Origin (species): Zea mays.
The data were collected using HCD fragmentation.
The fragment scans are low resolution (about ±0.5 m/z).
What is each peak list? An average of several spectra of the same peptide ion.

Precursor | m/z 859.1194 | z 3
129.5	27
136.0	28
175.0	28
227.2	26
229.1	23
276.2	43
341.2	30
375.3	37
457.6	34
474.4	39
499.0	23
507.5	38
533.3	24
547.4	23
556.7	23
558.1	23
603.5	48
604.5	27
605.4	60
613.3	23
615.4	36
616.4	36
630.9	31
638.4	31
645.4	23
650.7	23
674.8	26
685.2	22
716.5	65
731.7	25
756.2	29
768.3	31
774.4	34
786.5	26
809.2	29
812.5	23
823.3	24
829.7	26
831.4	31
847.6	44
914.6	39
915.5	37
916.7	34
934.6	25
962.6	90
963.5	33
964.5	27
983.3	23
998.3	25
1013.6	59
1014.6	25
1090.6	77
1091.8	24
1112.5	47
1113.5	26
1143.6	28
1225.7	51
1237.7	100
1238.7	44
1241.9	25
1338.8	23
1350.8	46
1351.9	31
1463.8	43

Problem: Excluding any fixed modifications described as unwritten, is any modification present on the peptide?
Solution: No, none to report.

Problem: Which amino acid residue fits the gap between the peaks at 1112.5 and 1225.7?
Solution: A difference of 113.2 is observed; it matches leucine or isoleucine (L/I), residue mass 113.1.

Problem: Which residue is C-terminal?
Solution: R, that is, arginine.

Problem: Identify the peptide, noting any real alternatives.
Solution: NKEEDLGQVVILFQDMLEVVTR 99%

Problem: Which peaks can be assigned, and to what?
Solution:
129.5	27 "?"
136.0	28 "?"
175.0	28 "y1"
227.2	26 "?"
229.1	23 "?"
276.2	43 "y2"
341.2	30 "?"
375.3	37 "y3"
457.6	34 "?"
474.4	39 "y4"
499.0	23 "?"
507.5	38 "b9²⁺"
533.3	24 "?"
547.4	23 "?"
556.7	23 "?"
558.1	23 "?"
603.5	48 "y5"
604.5	27 "?"
605.4	60 "?"
613.3	23 "b11²⁺"
615.4	36 "?"
616.4	36 "?"
630.9	31 "?"
638.4	31 "?"
645.4	23 "?"
650.7	23 "?"
674.8	26 "?"
685.2	22 "?"
716.5	65 "y6"
731.7	25 "?"
756.2	29 "?"
768.3	31 "?"
774.4	34 "?"
786.5	26 "b7"
809.2	29 "?"
812.5	23 "?"
823.3	24 "?"
829.7	26 "?"
831.4	31 "y14²⁺"
847.6	44 "y7"
914.6	39 "b8"
915.5	37 "?"
916.7	34 "?"
934.6	25 "?"
962.6	90 "y8"
963.5	33 "y8 isotope"
964.5	27 "?"
983.3	23 "?"
998.3	25 "?"
1013.6	59 "b9"
1014.6	25 "b9 isotope"
1090.6	77 "y9"
1091.8	24 "y9 isotope"
1112.5	47 "b10"
1113.5	26 "b10 isotope"
1143.6	28 "?"
1225.7	51 "b11"
1237.7	100 "y10"
1238.7	44 "y10 isotope"
1241.9	25 "?"
1338.8	23 "b12"
1350.8	46 "y11"
1351.9	31 "y11 isotope"
1463.8	43 "y12"

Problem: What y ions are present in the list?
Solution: y1, y2, y3, y4, y5, y6, y7, y8, y9, y10, y11, y12 and y14.

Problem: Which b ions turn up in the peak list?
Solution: b7, b8, b9, b10, b11 and b12.